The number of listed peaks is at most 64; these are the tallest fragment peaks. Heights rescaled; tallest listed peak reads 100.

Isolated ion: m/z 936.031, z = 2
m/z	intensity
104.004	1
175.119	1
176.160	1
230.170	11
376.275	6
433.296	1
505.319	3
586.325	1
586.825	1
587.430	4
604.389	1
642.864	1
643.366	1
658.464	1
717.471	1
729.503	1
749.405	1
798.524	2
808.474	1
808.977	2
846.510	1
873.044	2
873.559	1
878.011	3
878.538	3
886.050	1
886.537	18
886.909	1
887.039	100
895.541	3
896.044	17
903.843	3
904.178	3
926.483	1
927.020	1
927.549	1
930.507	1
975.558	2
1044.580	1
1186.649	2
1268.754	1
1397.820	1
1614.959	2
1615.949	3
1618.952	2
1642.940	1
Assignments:
- 230.170: cleaved tag
- 376.275: y1
- 505.319: y2
- 587.430: b1
- 604.389: y3
- 658.464: b2
- 717.471: y4
- 729.503: b3
- 798.524: b4-H3PO4
- 846.510: y5
- 887.039: p-H3PO4^2
- 927.020: p-H2O^2
- 975.558: y6
- 1044.580: y7-H3PO4
- 1186.649: y9-H3PO4
- 1268.754: b8-H3PO4
- 1397.820: b9-H3PO4
Putative peptide: (+229.16)-K(+229.16)AAS(+79.97)EELVEK(+229.16)
ID confidence: 99%
Modified residues: a TMT 6/10/11-plex tag on the N-terminus, a TMT 6/10/11-plex tag on K1, phosphorylation on S4 and a TMT 6/10/11-plex tag on K10 | Calculated mass: 1870.0421 Da | Matched intensity: 64% | Backbone bonds with an ion: 9 of 9 | Protein: FYVE, RhoGEF and PH domain-containing protein 6 (Fgd6, Q69ZL1) | Observed mass: 1870.047 Da

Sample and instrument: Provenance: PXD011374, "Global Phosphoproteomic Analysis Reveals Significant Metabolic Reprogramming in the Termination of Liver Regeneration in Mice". The sample comes from Mus musculus. Conditions of this sample: material: liver; extract: phosphopeptides (IMAC enrichment). Proteolytic enzyme: trypsin. MS2 spectra: HCD, acquired on Q Exactive Plus.